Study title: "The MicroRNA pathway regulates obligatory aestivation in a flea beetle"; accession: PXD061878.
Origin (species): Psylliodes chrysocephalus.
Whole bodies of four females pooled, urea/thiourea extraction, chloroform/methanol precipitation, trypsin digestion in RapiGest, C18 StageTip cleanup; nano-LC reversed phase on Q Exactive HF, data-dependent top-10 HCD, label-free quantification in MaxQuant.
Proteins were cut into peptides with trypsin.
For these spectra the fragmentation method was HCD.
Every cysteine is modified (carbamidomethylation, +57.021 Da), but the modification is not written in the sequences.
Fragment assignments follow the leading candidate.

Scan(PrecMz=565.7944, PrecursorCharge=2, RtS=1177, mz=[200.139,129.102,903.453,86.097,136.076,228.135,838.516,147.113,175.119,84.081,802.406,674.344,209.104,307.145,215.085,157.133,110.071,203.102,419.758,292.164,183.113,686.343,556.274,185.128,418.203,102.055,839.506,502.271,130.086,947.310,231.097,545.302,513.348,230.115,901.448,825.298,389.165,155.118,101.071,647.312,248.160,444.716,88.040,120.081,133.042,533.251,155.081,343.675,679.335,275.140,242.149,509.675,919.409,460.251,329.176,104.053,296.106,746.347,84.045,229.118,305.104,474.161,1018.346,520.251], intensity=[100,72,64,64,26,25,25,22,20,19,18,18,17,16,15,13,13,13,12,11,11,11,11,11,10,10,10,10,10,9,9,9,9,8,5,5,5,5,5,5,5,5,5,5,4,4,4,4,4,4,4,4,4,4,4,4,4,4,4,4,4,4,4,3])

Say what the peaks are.
175.12 = y1+ +R, 545.30 = y4+ +ELQ, 674.34 = y5+ +E, 802.41 = y6+ +Q, 903.45 = y7+ +T, 228.14 = b2+ +NI, 329.18 = b3+ +T, 200.14 = a2+, 84.05 = immonium E-H2O, 86.10 = immonium L/I, 101.07 = immonium Q, 102.06 = immonium E

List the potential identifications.
NITQEELQR
ID confidence: 0.99